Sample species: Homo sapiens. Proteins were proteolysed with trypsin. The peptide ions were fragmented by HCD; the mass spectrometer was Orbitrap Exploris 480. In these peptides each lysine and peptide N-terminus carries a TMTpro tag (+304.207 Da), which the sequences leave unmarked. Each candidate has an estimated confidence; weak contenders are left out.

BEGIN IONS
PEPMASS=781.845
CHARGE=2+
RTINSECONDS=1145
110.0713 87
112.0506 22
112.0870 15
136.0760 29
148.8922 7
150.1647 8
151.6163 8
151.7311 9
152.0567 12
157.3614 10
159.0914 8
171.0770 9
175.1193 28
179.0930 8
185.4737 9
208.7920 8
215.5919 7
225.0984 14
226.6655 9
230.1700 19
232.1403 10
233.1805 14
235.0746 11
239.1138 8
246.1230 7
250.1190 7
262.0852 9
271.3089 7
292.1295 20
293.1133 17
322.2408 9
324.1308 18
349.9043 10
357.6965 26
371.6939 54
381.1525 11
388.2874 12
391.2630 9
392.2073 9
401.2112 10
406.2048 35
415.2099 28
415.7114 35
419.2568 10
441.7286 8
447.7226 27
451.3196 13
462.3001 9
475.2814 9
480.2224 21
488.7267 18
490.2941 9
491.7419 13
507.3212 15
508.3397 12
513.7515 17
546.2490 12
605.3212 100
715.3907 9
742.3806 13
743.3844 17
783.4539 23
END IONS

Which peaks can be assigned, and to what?
110.0713: immonium H, 136.0760: immonium Y, 292.1295: y2-H2O+, 293.1133: y2-NH3+, 324.1308: int(ADH), 391.2630: a1+, 406.2048: b5-H2O++, 415.2099: b5++, 419.2568: b1+, 462.3001: a2+, 488.7267: b6++, 490.2941: b2+, 605.3212: b3+, 742.3806: b4+

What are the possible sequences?
NADHSM[Oxidation]NYQY
ID confidence: high
Could also be: none in contention

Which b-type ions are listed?
b1, b2, b3, b4, b5 and b6.

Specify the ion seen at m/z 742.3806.
At m/z 742.3806 the ion is b4+, which denotes the first 4 residues (NADH), charge 1+.

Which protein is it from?
Interleukin enhancer-binding factor 3 (ILF3, Q12906), residues 884 to 893.

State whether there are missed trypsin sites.
Count: 0.